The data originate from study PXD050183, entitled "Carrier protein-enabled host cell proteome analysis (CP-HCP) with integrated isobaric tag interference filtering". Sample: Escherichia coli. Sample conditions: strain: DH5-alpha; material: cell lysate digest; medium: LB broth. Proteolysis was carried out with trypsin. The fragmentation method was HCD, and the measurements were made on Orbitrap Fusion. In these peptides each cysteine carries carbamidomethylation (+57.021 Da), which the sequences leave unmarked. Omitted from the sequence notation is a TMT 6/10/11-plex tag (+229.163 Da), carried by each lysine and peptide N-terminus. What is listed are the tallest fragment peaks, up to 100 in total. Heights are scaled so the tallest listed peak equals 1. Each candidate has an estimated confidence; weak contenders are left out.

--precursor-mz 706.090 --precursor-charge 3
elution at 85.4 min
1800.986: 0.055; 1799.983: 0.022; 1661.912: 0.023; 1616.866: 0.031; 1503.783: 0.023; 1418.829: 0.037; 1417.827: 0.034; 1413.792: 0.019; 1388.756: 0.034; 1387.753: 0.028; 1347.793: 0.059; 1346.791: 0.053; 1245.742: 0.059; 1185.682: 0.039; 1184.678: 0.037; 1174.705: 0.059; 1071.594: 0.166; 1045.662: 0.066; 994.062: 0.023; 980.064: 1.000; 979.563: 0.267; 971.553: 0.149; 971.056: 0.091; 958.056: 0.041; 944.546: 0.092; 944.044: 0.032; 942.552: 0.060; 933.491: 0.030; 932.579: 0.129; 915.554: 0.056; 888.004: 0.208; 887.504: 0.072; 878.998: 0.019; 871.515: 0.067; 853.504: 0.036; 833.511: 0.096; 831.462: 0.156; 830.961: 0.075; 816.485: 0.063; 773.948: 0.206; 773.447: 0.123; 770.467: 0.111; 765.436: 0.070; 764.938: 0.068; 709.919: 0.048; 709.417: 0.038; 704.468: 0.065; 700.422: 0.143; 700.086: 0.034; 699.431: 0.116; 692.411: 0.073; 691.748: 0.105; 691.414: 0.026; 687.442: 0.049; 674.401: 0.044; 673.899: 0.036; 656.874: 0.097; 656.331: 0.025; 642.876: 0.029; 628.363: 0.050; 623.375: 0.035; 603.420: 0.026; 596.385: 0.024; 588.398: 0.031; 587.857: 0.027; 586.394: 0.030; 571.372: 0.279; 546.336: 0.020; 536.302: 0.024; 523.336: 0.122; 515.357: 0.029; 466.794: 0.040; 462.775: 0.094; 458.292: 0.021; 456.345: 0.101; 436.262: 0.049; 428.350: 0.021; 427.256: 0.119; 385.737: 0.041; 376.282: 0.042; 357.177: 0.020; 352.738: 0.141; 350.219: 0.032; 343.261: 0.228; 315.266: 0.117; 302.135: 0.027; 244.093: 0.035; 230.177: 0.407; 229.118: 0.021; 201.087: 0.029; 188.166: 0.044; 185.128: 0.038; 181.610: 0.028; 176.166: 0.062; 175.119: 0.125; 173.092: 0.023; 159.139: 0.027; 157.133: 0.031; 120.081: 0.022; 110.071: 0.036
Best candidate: LIDQATAEIVETAKR
Estimated probability: 0.99
Mods: only the fixed ones
Formula: C87[13C]8H164N22[15N]2O29
Order taken from the database: A13-K14
Ion assignments: 173.092 (AT internal) | 175.119 (y1) | 201.087 (AE internal) | 229.118 (ID internal) | 244.093 (DQ internal) | 302.135 (TAE internal) | 352.738 (y4++) | 357.177 (IDQ internal) | 428.350 (a2) | 456.345 (b2) | 466.794 (y6++) | 515.357 (y2-NH3) | 523.336 (y7++) | 571.372 (b3) | 586.394 (y3-NH3) | 587.857 (y8++) | 603.420 (y3) | 623.375 (y9++) | 673.899 (y10++) | 674.401 (y10++ 13C) | 687.442 (y4-NH3) | 699.431 (b4) | 700.086 (precursor-H2O+++) | 704.468 (y4) | 709.417 (y11++) | 709.919 (y11++ 13C) | 764.938 (y12-NH3++) | 765.436 (y12-NH3++ 13C) | 770.467 (b5) | 773.447 (y12++) | 773.948 (y12++ 13C) | 816.485 (y5-NH3) | 830.961 (y13++) | 833.511 (y5) | 853.504 (b6-H2O) | 871.515 (b6) | 878.998 (y14-NH3++) | 887.504 (y14++) | 915.554 (y6-NH3) | 932.579 (y6) | 942.552 (b7) | 1045.662 (y7) | 1071.594 (b8) | 1174.705 (y8) | 1184.678 (b9) | 1185.682 (b9 13C) | 1245.742 (y9) | 1346.791 (y10) | 1347.793 (y10 13C) | 1417.827 (y11) | 1418.829 (y11 13C)